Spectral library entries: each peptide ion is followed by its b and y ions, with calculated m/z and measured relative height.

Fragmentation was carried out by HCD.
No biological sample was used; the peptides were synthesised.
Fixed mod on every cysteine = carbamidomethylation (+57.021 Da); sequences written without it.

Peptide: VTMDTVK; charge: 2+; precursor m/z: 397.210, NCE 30
147.113 = 14 y1
201.123 = 21 b2
246.181 = 13 y2
347.229 = 20 y3
347.676 = 2 y6++
447.191 = 2 b4
462.256 = 21 y4
548.238 = 3 b5
593.296 = 68 y5
694.344 = 100 y6

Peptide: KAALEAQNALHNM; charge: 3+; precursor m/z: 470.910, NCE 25
150.058 = 8 y1
200.139 = 3 b2
257.155 = 10 b5++
264.101 = 5 y2
271.176 = 10 b3
292.674 = 22 b6++
293.144 = 8 y5++
350.166 = 12 y6++
356.703 = 15 b7++
384.261 = 40 b4
401.160 = 40 y3
413.725 = 31 b8++
414.195 = 6 y7++
449.243 = 20 b9++
513.303 = 100 b5
514.244 = 81 y4
574.315 = 3 b11++
584.340 = 66 b6
585.281 = 45 y5
606.296 = 2 y11++
631.336 = 12 b12++
699.324 = 97 y6
712.399 = 33 b7
826.442 = 19 b8
897.479 = 2 b9
898.420 = 3 y8

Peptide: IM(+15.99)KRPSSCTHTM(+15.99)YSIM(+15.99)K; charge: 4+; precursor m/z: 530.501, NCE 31
147.113 = 40 y1
261.127 = 14 b2
273.165 = 9 b4++
294.148 = 20 y2
389.222 = 6 b3
405.530 = 9 b10+++
407.232 = 9 y3
439.213 = 11 b11+++
453.209 = 11 y7++
488.225 = 17 b12+++
539.263 = 6 b9++
542.579 = 11 b13+++
571.590 = 40 b14+++
572.262 = 11 y9++
607.792 = 11 b10++
609.285 = 6 b15+++
620.292 = 97 y15+++
652.278 = 3 y10++
657.328 = 20 y5
658.316 = 14 b11++
669.304 = 100 y16+++
731.834 = 6 b12++
787.836 = 6 y13++
804.363 = 9 y6
813.365 = 6 b13++
856.881 = 31 b14++
905.411 = 9 y7
913.423 = 9 b15++

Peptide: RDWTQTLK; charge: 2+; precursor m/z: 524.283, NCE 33
147.113 = 90 y1
260.197 = 37 y2
272.135 = 15 b2
280.135 = 4 b4++
344.164 = 6 b5++
361.245 = 14 y3
394.688 = 13 b6++
458.215 = 14 b3
489.303 = 2 y4
559.262 = 37 b4
590.351 = 3 y5
687.321 = 73 b5
776.430 = 4 y6
788.369 = 100 b6
891.457 = 4 y7
901.453 = 41 b7

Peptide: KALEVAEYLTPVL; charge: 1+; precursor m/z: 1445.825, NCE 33
200.139 = 3 b2
231.170 = 4 y2
313.223 = 12 b3
328.223 = 16 y3
429.271 = 8 y4
442.266 = 26 b4
541.334 = 54 b5
612.372 = 45 b6
741.414 = 75 b7
904.477 = 100 b8
1017.562 = 95 b9
1118.609 = 100 b10
1215.662 = 4 b11
1314.730 = 7 b12

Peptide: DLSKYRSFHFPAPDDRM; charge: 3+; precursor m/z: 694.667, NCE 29
150.058 = 2 y1
229.118 = 5 b2
306.159 = 9 y2
316.150 = 1 b3
317.137 = 4 y5++
401.182 = 23 y7++
421.186 = 23 y3
474.716 = 11 y8++
543.245 = 2 y9++
567.788 = 52 b9++
633.266 = 25 y5
641.322 = 94 b10++
689.849 = 5 b11++
704.303 = 9 y6
725.367 = 9 b12++
738.346 = 1 y12++
801.356 = 100 y7
819.878 = 6 y13++
831.407 = 8 b14++
883.925 = 3 y14++
888.921 = 2 b15++
927.441 = 9 y15++
948.424 = 8 y8
997.510 = 3 b8
1134.569 = 8 b9
1281.637 = 6 b10

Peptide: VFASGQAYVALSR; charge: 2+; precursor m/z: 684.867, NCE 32
175.119 = 21 y1
247.144 = 93 b2
262.151 = 10 y2
318.181 = 22 b3
375.235 = 14 y3
405.213 = 6 b4
446.272 = 29 y4
545.341 = 29 y5
708.404 = 44 y6
779.441 = 54 y7
907.500 = 20 y8
964.521 = 48 y9
1051.553 = 78 y10
1122.590 = 100 y11
1269.659 = 8 y12

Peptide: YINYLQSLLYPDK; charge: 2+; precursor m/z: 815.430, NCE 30
147.113 = 9 y1
262.140 = 12 y2
277.155 = 35 b2
359.193 = 100 y3
391.198 = 61 b3
522.256 = 49 y4
554.261 = 15 b4
635.340 = 14 y5
667.345 = 5 b5
748.424 = 7 y6
795.404 = 2 b6
835.456 = 26 y7
882.436 = 2 b7
963.515 = 32 y8
995.520 = 5 b8
1076.599 = 33 y9
1239.662 = 15 y10
1353.705 = 34 y11